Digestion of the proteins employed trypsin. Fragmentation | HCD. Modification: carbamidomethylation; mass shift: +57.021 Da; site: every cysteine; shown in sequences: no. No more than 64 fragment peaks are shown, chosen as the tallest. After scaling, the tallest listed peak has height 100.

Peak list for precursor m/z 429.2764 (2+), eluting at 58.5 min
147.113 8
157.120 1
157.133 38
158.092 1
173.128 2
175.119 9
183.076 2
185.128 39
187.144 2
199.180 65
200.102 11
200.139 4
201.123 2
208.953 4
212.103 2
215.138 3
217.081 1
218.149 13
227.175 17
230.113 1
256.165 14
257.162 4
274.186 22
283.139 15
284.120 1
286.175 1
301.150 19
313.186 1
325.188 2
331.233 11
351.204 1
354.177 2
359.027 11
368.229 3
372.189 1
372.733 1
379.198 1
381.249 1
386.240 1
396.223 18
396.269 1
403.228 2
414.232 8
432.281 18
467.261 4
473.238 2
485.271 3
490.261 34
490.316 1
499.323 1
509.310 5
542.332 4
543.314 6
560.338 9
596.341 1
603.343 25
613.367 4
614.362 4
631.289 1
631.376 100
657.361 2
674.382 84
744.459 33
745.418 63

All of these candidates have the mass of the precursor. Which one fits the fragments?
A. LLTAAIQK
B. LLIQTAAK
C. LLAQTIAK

Option C, LLAQTIAK.

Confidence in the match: almost certain
Assigned peaks: 147.113 -> y1+; 218.149 -> y2+; 331.233 -> y3+; 432.281 -> y4+; 560.338 -> y5+; 631.376 -> y6+; 744.459 -> y7+; 372.733 -> y7++; 227.175 -> b2+; 200.139 -> y2-H2O+; 201.123 -> y2-NH3+; 542.332 -> y5-H2O+; 543.314 -> y5-NH3+; 613.367 -> y6-H2O+; 509.310 -> b5-H2O+; 199.180 -> a2+; 283.139 -> internal-AQT-H2O; 286.175 -> internal-TIA; 301.150 -> internal-AQT; 313.186 -> internal-LAQ; 414.232 -> internal-LAQT